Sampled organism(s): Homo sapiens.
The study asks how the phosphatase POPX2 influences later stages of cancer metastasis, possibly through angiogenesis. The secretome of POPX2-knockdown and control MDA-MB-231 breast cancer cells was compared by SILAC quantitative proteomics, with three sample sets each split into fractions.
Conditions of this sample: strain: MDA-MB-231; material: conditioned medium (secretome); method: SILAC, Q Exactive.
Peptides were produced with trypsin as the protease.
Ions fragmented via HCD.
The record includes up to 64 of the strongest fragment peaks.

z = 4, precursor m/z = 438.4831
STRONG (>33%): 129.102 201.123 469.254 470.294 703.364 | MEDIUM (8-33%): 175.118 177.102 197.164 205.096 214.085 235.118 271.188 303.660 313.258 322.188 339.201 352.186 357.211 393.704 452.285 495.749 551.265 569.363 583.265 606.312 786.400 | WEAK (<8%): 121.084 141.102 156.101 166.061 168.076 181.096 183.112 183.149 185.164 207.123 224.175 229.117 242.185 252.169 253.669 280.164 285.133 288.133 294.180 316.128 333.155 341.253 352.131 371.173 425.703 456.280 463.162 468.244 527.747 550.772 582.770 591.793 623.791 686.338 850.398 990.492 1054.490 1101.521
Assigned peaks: y5 (703.364) | a2 (201.123) | b4 (470.294) | y3 (469.254) | y5^2+ (352.186) | y4^2+ (303.660) | b4-H2O (452.285) | y4 (606.312) | int. PH (235.118) | int. GF-CO (177.102) | y1 (175.118) | y8-CH4SO^2+ (495.749) | y9-NH3^2+ (583.265) | int. GF (205.096) | y2 (322.188) | b5 (569.363) | y6-CH4SO^2+ (393.704) | b3 (357.211) | y6-CH4SO (786.400) | b3-H2O (339.201) | y8^2+ (527.747) | b2 (229.117) | int. PH-CO (207.123) | y8-CH4SO (990.492) | y6^2+ (425.703) | int. LK (242.185) | y6 (850.398) | y5-NH3 (686.338) | int. KLV (341.253) | int. GFM(ox) (352.131) | int. QGF (333.155) | int. HF (285.133) | y8 (1054.490)
Top hit: DLKLVQGFM(ox)PHFFR (99%)
Molecular formula: C83H123N21O19S | Theoretical neutral mass: 1749.9025 Da | Explained intensity: 71% | Backbone bonds with an ion: 11 of 13 | Source protein: Plasminogen activator inhibitor 1 (SERPINE1, P05121) | Residues: 125-138 | Stretches of unproven order: D1-L2, G7-F8